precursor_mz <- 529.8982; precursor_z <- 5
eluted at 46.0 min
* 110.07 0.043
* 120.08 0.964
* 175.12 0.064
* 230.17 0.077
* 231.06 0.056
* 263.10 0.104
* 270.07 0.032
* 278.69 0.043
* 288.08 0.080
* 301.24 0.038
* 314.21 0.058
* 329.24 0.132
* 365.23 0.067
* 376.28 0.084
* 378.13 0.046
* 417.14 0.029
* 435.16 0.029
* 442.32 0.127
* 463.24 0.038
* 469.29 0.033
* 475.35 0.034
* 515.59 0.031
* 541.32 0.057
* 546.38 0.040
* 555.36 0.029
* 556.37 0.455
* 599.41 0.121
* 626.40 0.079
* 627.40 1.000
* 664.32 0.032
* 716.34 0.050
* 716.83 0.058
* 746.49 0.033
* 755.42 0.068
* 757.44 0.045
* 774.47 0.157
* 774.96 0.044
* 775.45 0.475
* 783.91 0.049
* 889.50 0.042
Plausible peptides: {"[+229.1629]-VPDVDISSPGVNVEAPDIHVK[+229.1629]": "90%"}
Modifications: a TMT 6/10/11-plex tag on the N-terminus and a TMT 6/10/11-plex tag on K21; Theoretical neutral mass: 2644.4478 Da; Error: +2.6 ppm; Cleavages seen: 6 of 20; From protein: AHNAK nucleoprotein (Ahnak, A0ABK0LFP9); Precursor neutral mass: 2644.455 Da; Residues the ladder does not order: P2-D3, V4-D5, I6-A15, P16-H19
Peaks accounted for: 110.07 [immonium H]; 230.17 [tag ion]; 301.24 [a1]; 329.24 [b1]; 376.28 [y1]; 469.29 [y6(2+)]; 475.35 [y2]; 541.32 [b3]; 755.42 [b5]

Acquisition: Sample source (organism): Rattus norvegicus. Conditions of this sample: material: adenohypophysis; multiplexed conditions: negative control and GnRH (gonadorelin) treated. Proteins were proteolysed with trypsin. Acquisition: HCD on Q Exactive HF.